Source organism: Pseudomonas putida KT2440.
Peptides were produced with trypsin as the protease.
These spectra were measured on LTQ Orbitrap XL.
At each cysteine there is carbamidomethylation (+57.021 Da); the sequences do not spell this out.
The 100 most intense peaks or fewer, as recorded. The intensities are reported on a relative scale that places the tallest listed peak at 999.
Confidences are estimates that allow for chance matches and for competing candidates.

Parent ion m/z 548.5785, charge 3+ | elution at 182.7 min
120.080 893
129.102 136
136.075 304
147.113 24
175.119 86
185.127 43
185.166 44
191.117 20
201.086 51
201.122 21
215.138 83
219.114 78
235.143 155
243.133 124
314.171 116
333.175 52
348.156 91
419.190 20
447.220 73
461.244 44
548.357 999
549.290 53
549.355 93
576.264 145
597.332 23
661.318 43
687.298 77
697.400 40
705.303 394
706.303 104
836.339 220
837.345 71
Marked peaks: y(1) +K = 147.113; y(3) +GE = 333.175; y(4) +N = 447.220; y(5) +E = 576.264; y(6) +E = 705.303; y(7) +M = 836.339; b(2) +LE = 243.133; b(3) +A = 314.171; b(4) +F = 461.244; b(6) +AE = 661.318; y(1)-H2O = 129.102; y(6)-H2O = 687.298; a(2) = 215.138; AF-CO internal = 191.117; EA internal = 201.086; AF internal = 219.114; EAF internal = 348.156; EAFA internal = 419.190; immonium F = 120.080; y(6) M+1 = 706.303; y(7) M+1 = 837.345
Shortlist:
1. LEAFAEFMEENGEK: 0.99
Molecular formula: C72H106N16O26S
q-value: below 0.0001
Source protein: Uncharacterized protein (PP_5516, A0A140FW71)
Position in protein: 68-81
Neutral mass: 1642.714 Da
Residues whose order the peaks leave open: L1-E2, A5-E6, G12-E13